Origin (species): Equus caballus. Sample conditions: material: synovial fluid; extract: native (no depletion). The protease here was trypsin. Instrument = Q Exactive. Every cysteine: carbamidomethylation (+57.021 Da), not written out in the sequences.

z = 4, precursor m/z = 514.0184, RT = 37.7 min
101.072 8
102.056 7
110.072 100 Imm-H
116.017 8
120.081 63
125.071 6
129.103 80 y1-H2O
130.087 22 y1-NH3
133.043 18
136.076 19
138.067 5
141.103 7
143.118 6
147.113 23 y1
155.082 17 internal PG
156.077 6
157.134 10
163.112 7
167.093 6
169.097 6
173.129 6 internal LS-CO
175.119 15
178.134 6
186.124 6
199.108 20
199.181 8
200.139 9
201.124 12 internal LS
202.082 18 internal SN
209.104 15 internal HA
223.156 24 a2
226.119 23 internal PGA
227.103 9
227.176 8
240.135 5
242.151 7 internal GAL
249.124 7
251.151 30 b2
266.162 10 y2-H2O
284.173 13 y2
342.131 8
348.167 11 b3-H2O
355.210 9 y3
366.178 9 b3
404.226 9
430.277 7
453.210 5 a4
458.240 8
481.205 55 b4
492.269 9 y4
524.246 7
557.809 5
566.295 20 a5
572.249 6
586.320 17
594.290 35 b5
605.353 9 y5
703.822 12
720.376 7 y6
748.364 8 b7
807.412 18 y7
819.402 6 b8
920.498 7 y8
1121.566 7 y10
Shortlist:
- HLDDLPGALSNLSDLHAHK | near certain
Molecular formula: C89H141N27O29
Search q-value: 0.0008
Observed mass: 2052.044 Da
Specificity: one end was not made by the enzyme
Order not fixed by the main ion series: H1-L2, P6-G7, S10-N11